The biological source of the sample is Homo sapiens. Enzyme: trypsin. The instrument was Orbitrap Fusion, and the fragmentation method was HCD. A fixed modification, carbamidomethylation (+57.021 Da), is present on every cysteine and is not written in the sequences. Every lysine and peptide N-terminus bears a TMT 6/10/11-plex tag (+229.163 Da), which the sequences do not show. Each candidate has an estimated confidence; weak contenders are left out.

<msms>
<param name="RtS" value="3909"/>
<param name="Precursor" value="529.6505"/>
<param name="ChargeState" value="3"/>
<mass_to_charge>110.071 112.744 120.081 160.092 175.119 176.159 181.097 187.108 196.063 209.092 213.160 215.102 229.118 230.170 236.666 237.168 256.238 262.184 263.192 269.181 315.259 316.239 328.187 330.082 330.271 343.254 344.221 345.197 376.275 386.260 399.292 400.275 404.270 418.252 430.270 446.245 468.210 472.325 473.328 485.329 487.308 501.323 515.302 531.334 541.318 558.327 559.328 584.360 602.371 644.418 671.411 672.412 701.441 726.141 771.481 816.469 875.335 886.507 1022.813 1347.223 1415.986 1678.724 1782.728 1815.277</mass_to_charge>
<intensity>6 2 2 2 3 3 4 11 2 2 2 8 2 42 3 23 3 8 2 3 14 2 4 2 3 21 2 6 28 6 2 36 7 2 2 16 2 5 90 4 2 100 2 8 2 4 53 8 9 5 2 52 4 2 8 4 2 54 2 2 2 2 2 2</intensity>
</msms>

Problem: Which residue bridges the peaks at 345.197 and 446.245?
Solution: A gap of 101.048 fits threonine (T), residue mass 101.048.

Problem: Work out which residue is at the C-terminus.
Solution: Lysine, written K.

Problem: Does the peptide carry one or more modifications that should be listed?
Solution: No modification to report.

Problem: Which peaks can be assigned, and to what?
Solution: y1 +K at 376.275; y2 +P at 473.328; y2 2+ at 237.168; y3 +E at 602.371; y4 +V at 701.441; y5 +D at 816.469; b1 +D at 345.197; b2 +T at 446.245; b3 +L at 559.328; b4 +L at 672.412; b5 +V at 771.481; b6 +D at 886.507; y3-H2O at 584.360; b3-H2O at 541.318; a2 at 418.252; a3 at 531.334; a4 at 644.418; int VD-CO at 187.108; int LV at 213.160; int VD at 215.102; int VE at 229.118; int LVD at 328.187; cleaved tag at 230.170

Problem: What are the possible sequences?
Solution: DTLLVDVEPK (secure)

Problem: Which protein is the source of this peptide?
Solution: Small nuclear ribonucleoprotein Sm D1 (SNRPD1, P62314), residues 77 to 86.

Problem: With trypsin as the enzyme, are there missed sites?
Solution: No missed sites.

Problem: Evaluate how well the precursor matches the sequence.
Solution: The mass error is -2.3 ppm, as the calculated m/z is 529.6517.